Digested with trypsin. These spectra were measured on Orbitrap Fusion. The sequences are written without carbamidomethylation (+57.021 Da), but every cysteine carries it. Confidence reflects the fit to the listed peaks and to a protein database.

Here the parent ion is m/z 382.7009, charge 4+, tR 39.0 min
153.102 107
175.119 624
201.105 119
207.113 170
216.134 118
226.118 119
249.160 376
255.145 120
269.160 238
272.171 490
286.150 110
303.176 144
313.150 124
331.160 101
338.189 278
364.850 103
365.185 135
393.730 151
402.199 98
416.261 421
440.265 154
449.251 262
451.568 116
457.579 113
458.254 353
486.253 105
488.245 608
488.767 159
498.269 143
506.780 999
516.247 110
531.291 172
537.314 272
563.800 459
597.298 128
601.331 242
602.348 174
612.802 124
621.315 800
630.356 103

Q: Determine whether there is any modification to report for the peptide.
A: No, none to report.

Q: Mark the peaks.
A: 175.12 [y1 +R], 303.18 [y2 +Q], 416.26 [y3 +L], 531.29 [y4 +D], 630.36 [y5 +V], 393.73 [y6(2+) +R], 458.25 [y7(2+) +E], 506.78 [y8(2+) +P], 338.19 [y8(3+)], 563.80 [y9(2+) +N], 621.32 [y10(2+) +D], 486.25 [y12(3+) +SK], 402.20 [b4], 286.15 [y2-17], 449.25 [y7-18(2+)], 498.27 [y8-17(2+)], 612.80 [y10-17(2+)], 269.16 [b3-18], 216.13 [internal-SK], 313.15 [internal-SKD-18], 331.16 [internal-SKD], 597.30 [internal-PERVD]

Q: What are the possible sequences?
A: ASKDNPERVDLQR
Est. probability: 99%